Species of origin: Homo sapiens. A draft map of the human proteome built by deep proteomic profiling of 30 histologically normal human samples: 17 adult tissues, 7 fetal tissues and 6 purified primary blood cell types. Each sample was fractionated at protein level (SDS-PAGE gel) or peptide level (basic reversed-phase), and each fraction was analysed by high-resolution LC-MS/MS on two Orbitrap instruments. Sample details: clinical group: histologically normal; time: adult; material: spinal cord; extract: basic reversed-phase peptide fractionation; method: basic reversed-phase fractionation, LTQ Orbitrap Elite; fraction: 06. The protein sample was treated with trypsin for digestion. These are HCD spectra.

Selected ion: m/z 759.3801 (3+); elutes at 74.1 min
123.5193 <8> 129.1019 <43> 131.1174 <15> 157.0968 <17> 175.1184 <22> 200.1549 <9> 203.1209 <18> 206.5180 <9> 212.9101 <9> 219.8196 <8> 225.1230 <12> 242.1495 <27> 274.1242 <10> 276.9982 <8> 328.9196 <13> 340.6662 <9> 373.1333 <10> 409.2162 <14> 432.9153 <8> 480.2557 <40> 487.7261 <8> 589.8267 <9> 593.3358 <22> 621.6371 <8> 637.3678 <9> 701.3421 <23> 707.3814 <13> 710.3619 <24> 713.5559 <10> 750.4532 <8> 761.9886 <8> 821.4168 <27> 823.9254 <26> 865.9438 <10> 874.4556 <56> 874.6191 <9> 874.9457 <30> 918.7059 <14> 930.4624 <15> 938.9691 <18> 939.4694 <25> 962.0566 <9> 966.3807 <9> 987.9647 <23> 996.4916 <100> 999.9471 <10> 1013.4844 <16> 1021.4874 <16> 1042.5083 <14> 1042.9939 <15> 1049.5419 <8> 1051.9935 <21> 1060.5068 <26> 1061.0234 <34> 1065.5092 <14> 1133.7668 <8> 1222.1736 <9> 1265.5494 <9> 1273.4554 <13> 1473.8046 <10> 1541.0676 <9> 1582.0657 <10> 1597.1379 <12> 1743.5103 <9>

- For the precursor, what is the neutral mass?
  Take the m/z, subtract 1.00728, multiply what remains by 3, and you get 2275.118 Da.

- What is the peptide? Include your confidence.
  [Carbamyl]-LQDETNLRLEAENNLAAYR [0.99]

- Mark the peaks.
  129.1019 (a1), 157.0968 (b1), 175.1184 (y1), 373.1333 (QDE internal), 409.2162 (y3), 480.2557 (y4), 593.3358 (y5), 707.3814 (y6), 710.3619 (y12++), 821.4168 (y7), 823.9254 (y14++), 865.9438 (y15-NH3++), 874.4556 (y15++), 930.4624 (y16-NH3++), 938.9691 (y16++), 939.4694 (y16++ isotope), 987.9647 (y17-NH3++), 996.4916 (y17++), 1013.4844 (b8), 1021.4874 (y9), 1042.5083 (b18-H2O++), 1042.9939 (b18-NH3++), 1051.9935 (y18-NH3++), 1060.5068 (y18++)

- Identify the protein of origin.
  Glial fibrillary acidic protein (GFAP, P14136), residues 155 to 173.

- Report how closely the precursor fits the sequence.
  The m/z should be 759.3804 in theory, so the error is -0.4 ppm.

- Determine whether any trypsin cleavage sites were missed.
  1 found, after R8.

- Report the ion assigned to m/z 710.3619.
  The ion observed at m/z 710.3619 is y12++. It represents the last 12 residues (RLEAENNLAAYR), charge 2+.